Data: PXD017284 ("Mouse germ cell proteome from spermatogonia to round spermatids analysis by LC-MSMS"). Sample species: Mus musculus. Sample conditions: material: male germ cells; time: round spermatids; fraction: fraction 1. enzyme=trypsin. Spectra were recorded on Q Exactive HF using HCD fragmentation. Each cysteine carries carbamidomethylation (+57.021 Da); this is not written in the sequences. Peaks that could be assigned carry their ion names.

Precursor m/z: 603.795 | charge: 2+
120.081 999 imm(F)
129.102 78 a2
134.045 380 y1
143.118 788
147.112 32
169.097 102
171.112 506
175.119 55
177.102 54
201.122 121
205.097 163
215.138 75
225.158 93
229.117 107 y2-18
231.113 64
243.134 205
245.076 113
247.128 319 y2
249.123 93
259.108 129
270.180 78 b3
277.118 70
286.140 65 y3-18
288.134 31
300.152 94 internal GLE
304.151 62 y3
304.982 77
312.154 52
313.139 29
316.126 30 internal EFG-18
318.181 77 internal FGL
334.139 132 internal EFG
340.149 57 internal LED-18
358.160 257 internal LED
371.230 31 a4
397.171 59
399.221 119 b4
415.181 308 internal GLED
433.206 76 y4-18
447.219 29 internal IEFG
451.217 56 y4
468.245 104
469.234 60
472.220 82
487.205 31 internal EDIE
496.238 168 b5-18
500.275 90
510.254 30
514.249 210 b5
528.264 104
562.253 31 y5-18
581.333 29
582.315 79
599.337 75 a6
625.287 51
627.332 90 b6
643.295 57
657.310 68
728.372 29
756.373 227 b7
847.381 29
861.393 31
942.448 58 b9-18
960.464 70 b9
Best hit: VGLEDIEFGLD
Confidence: 0.99
Mods: none | Theoretical neutral mass: 1205.5816 Da | Intensity explained: 53% | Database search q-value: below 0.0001 | Protein match: Dynein axonemal assembly factor 1 (Dnaaf1, Q9D2H9) | Location: 624-634 | Species: Mus musculus | Order not fixed by the main ion series: V1-L3